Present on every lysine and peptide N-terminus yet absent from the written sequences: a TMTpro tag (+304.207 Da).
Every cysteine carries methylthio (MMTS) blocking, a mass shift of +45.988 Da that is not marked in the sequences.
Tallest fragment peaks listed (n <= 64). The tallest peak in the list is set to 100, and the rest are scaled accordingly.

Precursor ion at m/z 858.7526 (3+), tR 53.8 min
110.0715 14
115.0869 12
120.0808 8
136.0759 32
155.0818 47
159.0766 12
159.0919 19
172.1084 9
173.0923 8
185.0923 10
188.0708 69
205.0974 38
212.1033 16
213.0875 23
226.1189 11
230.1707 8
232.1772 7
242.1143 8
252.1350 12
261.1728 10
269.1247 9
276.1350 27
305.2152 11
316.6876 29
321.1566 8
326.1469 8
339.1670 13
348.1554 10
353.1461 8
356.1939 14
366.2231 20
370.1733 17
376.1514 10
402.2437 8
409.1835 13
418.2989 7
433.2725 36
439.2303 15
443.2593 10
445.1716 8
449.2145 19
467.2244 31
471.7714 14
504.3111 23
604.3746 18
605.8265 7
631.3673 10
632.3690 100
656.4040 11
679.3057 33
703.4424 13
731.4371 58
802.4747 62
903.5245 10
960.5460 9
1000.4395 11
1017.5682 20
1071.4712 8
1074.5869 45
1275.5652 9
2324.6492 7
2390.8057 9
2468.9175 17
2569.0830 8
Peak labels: 136.0759 is imm Y, 155.0818 is int(GP), 159.0766 is int(TG), 159.0919 is imm W, 173.0923 is int(AT), 185.0923 is int(PD-CO), 205.0974 is y1, 212.1033 is int(GGP), 213.0875 is int(PD), 226.1189 is int(QP), 242.1143 is int(PGS), 252.1350 is int(PPG), 269.1247 is int(GGGP), 276.1350 is y2, 305.2152 is cleaved tag, 339.1670 is int(PPGS), 370.1733 is int(PGSQ), 376.1514 is int(PDY), 433.2725 is b1, 467.2244 is int(PPGSQ), 504.3111 is b2, 604.3746 is a3, 632.3690 is b3, 703.4424 is a4, 731.4371 is b4, 802.4747 is b5, 903.5245 is b6, 960.5460 is b7, 1017.5682 is b8, 1074.5869 is b9, 1275.5652 is y12
ID: QAQVATGGGPGAPPGSQPDYSAAW (prob. 0.99)
Chemical formula: C107[13C]7H169N29[15N]2O37
Precursor mass error: -4.3 ppm
Share of listed intensity explained: 63%
Bond coverage: 12 of 23
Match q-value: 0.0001
Protein: Far upstream element-binding protein 2 (KHSRP, Q92945)
Position in protein: 655-678
Neutral mass: 2573.236 Da

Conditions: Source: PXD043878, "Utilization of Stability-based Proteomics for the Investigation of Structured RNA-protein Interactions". The sample material stems from Homo sapiens. Sample details: strain: LNCaP; material: nuclear lysate. Proteolytic enzyme: trypsin. The peptide ions were fragmented by HCD; the mass spectrometer was Orbitrap Exploris 480.